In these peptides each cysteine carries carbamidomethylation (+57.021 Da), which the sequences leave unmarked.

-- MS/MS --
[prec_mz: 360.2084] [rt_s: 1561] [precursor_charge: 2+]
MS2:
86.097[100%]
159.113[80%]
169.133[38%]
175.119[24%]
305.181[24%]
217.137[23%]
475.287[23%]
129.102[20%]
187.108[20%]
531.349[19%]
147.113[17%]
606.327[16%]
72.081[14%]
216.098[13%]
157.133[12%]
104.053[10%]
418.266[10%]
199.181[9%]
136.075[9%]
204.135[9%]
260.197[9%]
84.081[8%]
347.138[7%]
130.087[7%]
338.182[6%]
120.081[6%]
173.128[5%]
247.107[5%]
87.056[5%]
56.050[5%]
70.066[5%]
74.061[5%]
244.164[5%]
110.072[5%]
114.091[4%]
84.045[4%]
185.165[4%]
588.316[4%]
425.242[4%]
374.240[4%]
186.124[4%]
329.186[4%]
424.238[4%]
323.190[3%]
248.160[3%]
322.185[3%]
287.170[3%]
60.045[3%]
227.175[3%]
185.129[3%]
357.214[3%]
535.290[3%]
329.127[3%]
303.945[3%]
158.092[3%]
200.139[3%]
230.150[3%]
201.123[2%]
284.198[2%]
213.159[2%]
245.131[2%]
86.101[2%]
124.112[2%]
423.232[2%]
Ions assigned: {"147.11": "y1", "260.20": "y2", "418.27": "y4", "475.29": "y5", "245.13": "b2", "129.10": "y1-H2O", "130.09": "y1-NH3", "201.12": "y4-NH3(2+)", "217.14": "a2", "216.10": "int. GAS", "60.05": "immonium S", "70.07": "immonium P", "84.08": "immonium K-NH3", "86.10": "immonium L/I", "120.08": "immonium F"}
Peptide call: FPGASLK (50%); or SGVGLGTK via the M+1 peak (15%); or IMASGIK (10%)
Different peptides fit this precursor.

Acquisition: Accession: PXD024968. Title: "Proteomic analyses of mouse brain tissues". The sample was prepared from Mus musculus. Protease for the digest: trypsin. Instrument: Q Exactive HF (fragmentation by HCD).